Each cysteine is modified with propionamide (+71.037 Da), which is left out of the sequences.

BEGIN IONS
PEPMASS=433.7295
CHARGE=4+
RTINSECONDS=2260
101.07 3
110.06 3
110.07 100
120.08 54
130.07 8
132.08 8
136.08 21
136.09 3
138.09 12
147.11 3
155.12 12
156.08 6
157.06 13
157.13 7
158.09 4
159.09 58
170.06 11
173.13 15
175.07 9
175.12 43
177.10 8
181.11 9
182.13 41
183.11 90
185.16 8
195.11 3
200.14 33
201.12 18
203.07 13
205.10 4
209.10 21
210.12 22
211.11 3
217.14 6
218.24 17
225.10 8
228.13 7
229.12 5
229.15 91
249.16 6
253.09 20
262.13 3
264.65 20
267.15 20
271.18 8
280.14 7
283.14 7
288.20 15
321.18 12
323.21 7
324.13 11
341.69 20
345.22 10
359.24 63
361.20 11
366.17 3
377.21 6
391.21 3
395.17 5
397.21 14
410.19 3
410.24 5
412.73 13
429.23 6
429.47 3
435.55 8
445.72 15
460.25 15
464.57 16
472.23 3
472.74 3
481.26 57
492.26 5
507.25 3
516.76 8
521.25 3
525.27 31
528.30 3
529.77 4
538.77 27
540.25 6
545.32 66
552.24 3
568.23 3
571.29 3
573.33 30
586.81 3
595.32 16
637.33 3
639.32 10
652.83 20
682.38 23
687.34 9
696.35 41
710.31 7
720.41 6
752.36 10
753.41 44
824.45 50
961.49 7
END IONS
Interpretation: QVLSDLDHAAHWAIR [very high]
PTMs: none
Calculated mass: 1730.8853 Da
Precursor mass error: +2.1 ppm
Intensity explained: 68%
Cleavages seen: 13 of 14
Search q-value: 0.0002
Residues whose order the peaks leave open: Q1-V2
Assigned peaks:
110.07	H immonium
183.11	int LS-H2O
545.32	y4
359.24	y3
159.09	W immonium
481.26	y8^2+
824.45	y7
753.41	y6
175.12	y1
696.35	y12^2+
200.14	a2
525.27	b5-H2O
538.77	y9^2+
682.38	y5
210.12	b2-H2O
209.10	int HA
341.69	y5^2+
264.65	y4-NH3^2+
253.09	int DH
652.83	y11^2+
201.12	int LS
595.32	y10^2+
464.57	y12^3+
445.72	b8-H2O^2+
288.20	y2
173.13	int LS-CO
397.21	y10^3+
203.07	int SD
412.73	y7^2+
321.18	y8^3+
324.13	int DHA
687.34	b12^2+
181.11	int HA-CO
175.07	int SD-CO
516.76	b10-H2O^2+
435.55	y11^3+
225.10	int DH-CO
271.18	y2-NH3
280.14	int HAA
323.21	b3-H2O
228.13	b2
377.21	y6^2+
429.23	precursor-H2O^4+
229.12	int DL
395.17	int DHAA
410.24	b4-H2O
158.09	y1-NH3
529.77	y9-H2O^2+
211.11	b2-NH3
429.47	precursor-NH3^4+
101.07	a1
472.74	y8-NH3^2+
528.30	y4-NH3
586.81	y10-NH3^2+

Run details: Digestion enzyme: trypsin. The spectra were recorded on Q Exactive.